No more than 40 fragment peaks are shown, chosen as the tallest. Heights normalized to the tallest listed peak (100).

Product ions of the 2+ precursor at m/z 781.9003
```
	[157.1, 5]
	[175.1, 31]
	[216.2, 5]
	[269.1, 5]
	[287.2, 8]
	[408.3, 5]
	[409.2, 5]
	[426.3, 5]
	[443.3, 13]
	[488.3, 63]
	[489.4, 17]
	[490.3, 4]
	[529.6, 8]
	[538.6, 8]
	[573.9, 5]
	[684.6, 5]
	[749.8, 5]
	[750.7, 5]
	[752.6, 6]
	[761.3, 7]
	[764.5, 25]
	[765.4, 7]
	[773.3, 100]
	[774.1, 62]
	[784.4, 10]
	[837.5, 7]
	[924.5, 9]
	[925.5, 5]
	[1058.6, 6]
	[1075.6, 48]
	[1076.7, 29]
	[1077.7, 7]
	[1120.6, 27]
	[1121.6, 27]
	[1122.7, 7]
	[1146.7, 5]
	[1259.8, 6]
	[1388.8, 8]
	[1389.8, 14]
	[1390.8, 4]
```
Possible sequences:
  QSARPVSYADALER: 99%
Chemical formula: C66H107N21O23
Intensity explained: 65%
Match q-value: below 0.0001
Organism: Toxoplasma gondii
Precursor neutral mass: 1561.786 Da
Peak annotations: y1+ = 175.1, y4+ = 488.3, y7+ = 837.5, y8+ = 924.5, y10+ = 1120.6, b2+ = 216.2, b3+ = 287.2, b4+ = 443.3, b10+ = 1075.6, b10++ = 538.6, b11+ = 1146.7, b11++ = 573.9, b13+ = 1388.8, y1-H2O+ = 157.1, b3-H2O+ = 269.1, b4-NH3+ = 426.3, b10-NH3+ = 1058.6, precursor-H2O++ = 773.3, y4+ isotope = 489.4, y8+ isotope = 925.5, b10+ isotope = 1076.7

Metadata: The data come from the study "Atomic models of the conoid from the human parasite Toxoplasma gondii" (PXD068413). The origin of the sample is Toxoplasma gondii. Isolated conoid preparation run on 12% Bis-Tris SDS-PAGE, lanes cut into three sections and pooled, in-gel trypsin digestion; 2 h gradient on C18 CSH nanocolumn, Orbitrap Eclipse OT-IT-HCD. enzyme=trypsin. The measurements were made on Orbitrap Eclipse. Fragment tolerance: 0.5 m/z.